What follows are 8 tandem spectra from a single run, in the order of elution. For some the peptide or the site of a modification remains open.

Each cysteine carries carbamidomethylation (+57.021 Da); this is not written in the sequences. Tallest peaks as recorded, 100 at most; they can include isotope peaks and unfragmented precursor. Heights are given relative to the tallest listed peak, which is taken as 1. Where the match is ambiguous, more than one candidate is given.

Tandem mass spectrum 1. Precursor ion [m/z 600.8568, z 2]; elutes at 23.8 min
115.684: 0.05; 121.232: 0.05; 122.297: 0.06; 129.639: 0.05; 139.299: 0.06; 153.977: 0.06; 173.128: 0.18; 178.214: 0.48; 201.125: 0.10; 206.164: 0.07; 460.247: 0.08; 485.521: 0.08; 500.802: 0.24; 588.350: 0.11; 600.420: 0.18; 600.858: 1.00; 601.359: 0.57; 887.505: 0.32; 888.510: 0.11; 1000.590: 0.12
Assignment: SLIGK(+114.04)KGQQK, 85%
Bond coverage: 4 of 9
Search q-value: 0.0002
Fragment matches:
| m/z | ion |
|---|---|
| 173.128 | a2 |
| 201.125 | b2 |
| 460.247 | y4 |
| 500.802 | y8^2+ |
| 588.350 | y5 |
| 600.858 | p^2+ |
| 601.359 | p^2+ M+1 |
| 887.505 | y7 |
| 888.510 | y7 M+1 |
| 1000.590 | y8 |

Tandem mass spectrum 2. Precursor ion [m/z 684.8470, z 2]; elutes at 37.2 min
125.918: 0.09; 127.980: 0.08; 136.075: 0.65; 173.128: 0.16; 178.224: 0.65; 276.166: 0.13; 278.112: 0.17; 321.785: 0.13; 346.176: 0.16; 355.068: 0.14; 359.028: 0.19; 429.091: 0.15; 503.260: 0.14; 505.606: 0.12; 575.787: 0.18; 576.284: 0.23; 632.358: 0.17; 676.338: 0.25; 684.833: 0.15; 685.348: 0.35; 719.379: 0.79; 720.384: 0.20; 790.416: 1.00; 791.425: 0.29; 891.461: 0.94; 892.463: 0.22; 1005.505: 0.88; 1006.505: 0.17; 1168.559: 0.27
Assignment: LSYNTASNK(+114.04)TR, 99%
Bond coverage: 6 of 10
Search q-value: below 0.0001
Fragment matches:
| m/z | ion |
|---|---|
| 136.075 | Y immonium |
| 173.128 | a2 |
| 276.166 | y2 |
| 278.112 | YN internal |
| 346.176 | b3-18 |
| 503.260 | y8^2+ |
| 575.787 | y9-18^2+ |
| 576.284 | y9-17^2+ |
| 676.338 | p-17^2+ |
| 719.379 | y5 |
| 720.384 | y5 M+1 |
| 790.416 | y6 |
| 791.425 | y6 M+1 |
| 891.461 | y7 |
| 892.463 | y7 M+1 |
| 1005.505 | y8 |
| 1006.505 | y8 M+1 |
| 1168.559 | y9 |

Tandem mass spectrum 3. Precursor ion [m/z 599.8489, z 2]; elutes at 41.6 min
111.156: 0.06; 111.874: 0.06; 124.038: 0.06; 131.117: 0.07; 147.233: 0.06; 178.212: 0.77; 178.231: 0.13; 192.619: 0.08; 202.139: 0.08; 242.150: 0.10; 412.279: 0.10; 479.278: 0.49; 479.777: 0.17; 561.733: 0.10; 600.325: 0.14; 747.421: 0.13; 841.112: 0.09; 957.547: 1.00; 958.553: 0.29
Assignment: IQPLAK(+114.04)ATSR, 60%
Fragment matches:
| m/z | ion |
|---|---|
| 242.150 | b2 |
| 479.278 | y8^2+ |
| 479.777 | y8^2+ M+1 |
| 747.421 | y6 |
| 957.547 | y8 |
| 958.553 | y8 M+1 |

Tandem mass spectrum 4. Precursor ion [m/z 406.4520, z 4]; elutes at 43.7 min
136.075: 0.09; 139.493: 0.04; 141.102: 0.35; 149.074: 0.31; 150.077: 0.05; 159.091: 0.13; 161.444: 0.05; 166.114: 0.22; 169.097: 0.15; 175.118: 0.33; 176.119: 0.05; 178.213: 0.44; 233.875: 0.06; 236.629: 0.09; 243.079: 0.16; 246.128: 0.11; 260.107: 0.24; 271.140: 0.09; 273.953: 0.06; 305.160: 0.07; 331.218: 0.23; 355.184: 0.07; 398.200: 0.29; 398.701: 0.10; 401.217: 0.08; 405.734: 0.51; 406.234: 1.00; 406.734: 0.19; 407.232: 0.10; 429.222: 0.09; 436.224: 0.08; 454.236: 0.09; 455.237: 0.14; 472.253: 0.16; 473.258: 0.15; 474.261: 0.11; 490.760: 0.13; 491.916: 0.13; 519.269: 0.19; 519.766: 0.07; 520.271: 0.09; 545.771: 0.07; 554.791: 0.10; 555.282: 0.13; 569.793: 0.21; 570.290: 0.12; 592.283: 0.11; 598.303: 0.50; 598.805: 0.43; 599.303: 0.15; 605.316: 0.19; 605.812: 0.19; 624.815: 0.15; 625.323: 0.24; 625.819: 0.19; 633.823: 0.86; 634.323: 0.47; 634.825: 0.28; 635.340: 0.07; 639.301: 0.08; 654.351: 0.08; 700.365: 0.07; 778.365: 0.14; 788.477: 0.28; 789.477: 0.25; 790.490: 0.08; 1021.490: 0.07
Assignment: MQPASAK(+114.04)WYDRR, 99%
Bond coverage: 9 of 11
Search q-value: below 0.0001
Fragment matches:
| m/z | ion |
|---|---|
| 136.075 | Y immonium |
| 141.102 | PA-28 internal |
| 159.091 | W immonium |
| 166.114 | y2^2+ |
| 169.097 | PA internal |
| 175.118 | y1 |
| 243.079 | b2-17 |
| 260.107 | b2 |
| 305.160 | y4^2+ |
| 331.218 | y2 |
| 398.200 | y5^2+ |
| 398.701 | y5^2+ M+1 |
| 401.217 | SAK(+114.04) internal |
| 429.222 | y3-17 |
| 455.237 | y10^3+ |
| 472.253 | ASAK(+114.04) internal |
| 519.269 | y6^2+ |
| 554.791 | y7^2+ |
| 592.283 | y4-17 |
| 598.303 | y8^2+ |
| 598.805 | y8^2+ M+1 |
| 599.303 | y8^2+ M+2 |
| 624.815 | y9-18^2+ |
| 633.823 | y9^2+ |
| 634.323 | y9^2+ M+1 |
| 634.825 | y9^2+ M+2 |
| 778.365 | y5-17 |

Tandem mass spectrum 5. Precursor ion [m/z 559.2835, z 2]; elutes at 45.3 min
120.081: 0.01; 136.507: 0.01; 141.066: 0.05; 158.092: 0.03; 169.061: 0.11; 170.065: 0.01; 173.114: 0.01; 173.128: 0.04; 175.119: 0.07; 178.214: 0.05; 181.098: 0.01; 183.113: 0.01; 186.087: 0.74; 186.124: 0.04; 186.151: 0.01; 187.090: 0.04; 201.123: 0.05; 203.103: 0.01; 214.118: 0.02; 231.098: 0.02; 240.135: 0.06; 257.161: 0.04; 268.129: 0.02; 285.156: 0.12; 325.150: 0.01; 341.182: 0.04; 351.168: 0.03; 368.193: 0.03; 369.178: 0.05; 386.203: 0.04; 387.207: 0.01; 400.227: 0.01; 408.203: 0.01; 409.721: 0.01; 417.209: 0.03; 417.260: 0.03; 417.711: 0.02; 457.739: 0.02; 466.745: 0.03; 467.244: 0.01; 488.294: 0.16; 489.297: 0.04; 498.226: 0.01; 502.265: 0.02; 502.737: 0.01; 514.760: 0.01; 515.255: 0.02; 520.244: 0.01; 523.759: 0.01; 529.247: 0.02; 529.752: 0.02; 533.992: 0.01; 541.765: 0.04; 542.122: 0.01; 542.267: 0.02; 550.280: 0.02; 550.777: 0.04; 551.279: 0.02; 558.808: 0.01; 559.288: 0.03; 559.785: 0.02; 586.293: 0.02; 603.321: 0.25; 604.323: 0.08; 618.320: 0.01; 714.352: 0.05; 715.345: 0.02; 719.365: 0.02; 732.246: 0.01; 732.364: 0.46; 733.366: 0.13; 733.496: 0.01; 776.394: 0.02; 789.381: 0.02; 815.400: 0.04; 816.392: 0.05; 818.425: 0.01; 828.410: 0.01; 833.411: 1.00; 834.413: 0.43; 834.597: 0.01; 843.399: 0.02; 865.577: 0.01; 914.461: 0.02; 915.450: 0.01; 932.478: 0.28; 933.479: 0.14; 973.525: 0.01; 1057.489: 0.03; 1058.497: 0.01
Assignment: RQTEEAIDR, 95%
Bond coverage: 6 of 8
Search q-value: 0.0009
Fragment matches:
| m/z | ion |
|---|---|
| 158.092 | y1-17 |
| 175.119 | y1 |
| 203.103 | TE-28 internal |
| 231.098 | TE internal |
| 386.203 | y3-17 |
| 387.207 | y3-17 M+1 |
| 408.203 | y7-18^2+ |
| 417.209 | y7^2+ |
| 417.711 | y7^2+ M+1 |
| 498.226 | b4-17 |
| 515.255 | b4 |
| 550.280 | p-18^2+ |
| 550.777 | p-17^2+ |
| 551.279 | p-17^2+ M+1 |
| 559.288 | p^2+ |
| 559.785 | p^2+ M+1 |
| 586.293 | y5-17 |
| 603.321 | y5 |
| 604.323 | y5 M+1 |
| 714.352 | y6-18 |
| 715.345 | b6 |
| 732.364 | y6 |
| 733.366 | y6 M+1 |
| 815.400 | y7-18 |
| 816.392 | y7-17 |
| 828.410 | b7 |
| 833.411 | y7 |
| 834.413 | y7 M+1 |

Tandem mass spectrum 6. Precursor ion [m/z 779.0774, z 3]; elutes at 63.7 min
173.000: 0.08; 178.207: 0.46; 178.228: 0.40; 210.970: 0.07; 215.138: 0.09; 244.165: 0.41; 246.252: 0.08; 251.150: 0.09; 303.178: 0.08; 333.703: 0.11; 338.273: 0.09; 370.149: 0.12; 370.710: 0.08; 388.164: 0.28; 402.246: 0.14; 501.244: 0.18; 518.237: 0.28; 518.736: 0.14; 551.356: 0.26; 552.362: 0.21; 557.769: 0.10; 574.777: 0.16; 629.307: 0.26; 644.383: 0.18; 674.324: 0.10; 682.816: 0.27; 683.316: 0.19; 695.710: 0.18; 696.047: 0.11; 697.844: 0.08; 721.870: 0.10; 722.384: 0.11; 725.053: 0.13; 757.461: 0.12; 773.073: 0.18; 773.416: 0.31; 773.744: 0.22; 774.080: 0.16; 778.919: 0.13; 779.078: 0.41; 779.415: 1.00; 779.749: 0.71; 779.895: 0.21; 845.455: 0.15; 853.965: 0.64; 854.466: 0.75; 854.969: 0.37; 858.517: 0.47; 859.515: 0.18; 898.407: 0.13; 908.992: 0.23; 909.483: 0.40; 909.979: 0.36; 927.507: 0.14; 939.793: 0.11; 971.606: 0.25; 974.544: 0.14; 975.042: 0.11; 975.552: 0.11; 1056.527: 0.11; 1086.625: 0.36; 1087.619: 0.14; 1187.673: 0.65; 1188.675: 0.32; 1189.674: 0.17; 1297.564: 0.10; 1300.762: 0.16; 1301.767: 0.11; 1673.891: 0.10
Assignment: YSHLQPGDHLTDITLK(+114.04)VAGR, 99%
Bond coverage: 14 of 19
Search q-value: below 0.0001
Fragment matches:
| m/z | ion |
|---|---|
| 215.138 | LT internal |
| 251.150 | HL internal |
| 303.178 | y3 |
| 370.149 | b3-18 |
| 388.164 | b3 |
| 402.246 | y4 |
| 501.244 | b4 |
| 518.237 | b9^2+ |
| 518.736 | b9^2+ M+1 |
| 574.777 | b10^2+ |
| 629.307 | b5 |
| 644.383 | y5 |
| 682.816 | b12^2+ |
| 683.316 | b12^2+ M+1 |
| 695.710 | y18^3+ |
| 696.047 | y18^3+ M+1 |
| 757.461 | y6 |
| 773.073 | p-18^3+ |
| 779.078 | p^3+ |
| 779.415 | p^3+ M+1 |
| 779.749 | p^3+ M+2 |
| 845.455 | y15-17^2+ |
| 853.965 | y15^2+ |
| 854.466 | y15^2+ M+1 |
| 854.969 | y15^2+ M+2 |
| 858.517 | y7 |
| 859.515 | y7 M+1 |
| 898.407 | b8 |
| 908.992 | y16-18^2+ |
| 909.483 | y16-17^2+ |
| 909.979 | y16-17^2+ M+1 |
| 971.606 | y8 |
| 974.544 | y17^2+ |
| 975.042 | y17^2+ M+1 |
| 975.552 | y17^2+ M+2 |
| 1086.625 | y9 |
| 1187.673 | y10 |
| 1188.675 | y10 M+1 |
| 1189.674 | y10 M+2 |
| 1300.762 | y11 |
| 1301.767 | y11 M+1 |

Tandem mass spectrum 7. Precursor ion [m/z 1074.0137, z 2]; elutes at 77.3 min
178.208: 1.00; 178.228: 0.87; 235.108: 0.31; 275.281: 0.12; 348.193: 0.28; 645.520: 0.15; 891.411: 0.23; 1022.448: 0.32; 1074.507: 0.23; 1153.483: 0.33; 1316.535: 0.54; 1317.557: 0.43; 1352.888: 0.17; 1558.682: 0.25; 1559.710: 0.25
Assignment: SFILQK(+114.04)YMMVDSAEDQK, 90%
Bond coverage: 7 of 16
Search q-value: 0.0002
Fragment matches:
| m/z | ion |
|---|---|
| 235.108 | b2 |
| 348.193 | b3 |
| 891.411 | y8 |
| 1022.448 | y9 |
| 1153.483 | y10 |
| 1316.535 | y11 |
| 1558.682 | y12 |

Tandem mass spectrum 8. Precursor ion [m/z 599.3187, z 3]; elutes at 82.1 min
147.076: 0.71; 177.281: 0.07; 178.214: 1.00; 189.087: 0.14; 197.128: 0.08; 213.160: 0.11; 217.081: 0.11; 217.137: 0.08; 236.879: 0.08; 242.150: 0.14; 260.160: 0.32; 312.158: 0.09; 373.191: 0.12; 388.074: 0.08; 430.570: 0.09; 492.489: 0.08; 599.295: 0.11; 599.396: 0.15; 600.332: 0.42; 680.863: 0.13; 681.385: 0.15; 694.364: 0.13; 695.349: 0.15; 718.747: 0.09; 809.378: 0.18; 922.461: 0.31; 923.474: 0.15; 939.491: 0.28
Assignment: DTILHDNLK(+114.04)QLMLQ, 90%
Bond coverage: 5 of 13
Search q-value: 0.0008
Fragment matches:
| m/z | ion |
|---|---|
| 147.076 | y1 |
| 189.087 | a2 |
| 217.081 | b2 |
| 242.150 | y2-18 |
| 260.160 | y2 |
| 312.158 | b3-18 |
| 373.191 | y3-18 |
| 694.364 | b11-18^2+ |
| 809.378 | b7 |
| 922.461 | b8 |

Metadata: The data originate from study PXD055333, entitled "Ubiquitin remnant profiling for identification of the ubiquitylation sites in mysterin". organism=Homo sapiens. Sample conditions: strain: HEK293T; material: cells; genotype: mysterin wild type overexpression; extract: K-ε-GG ubiquitin remnant peptide enrichment. Digestion protease: trypsin. Acquisition details: instrument Orbitrap Fusion Lumos, fragmentation HCD.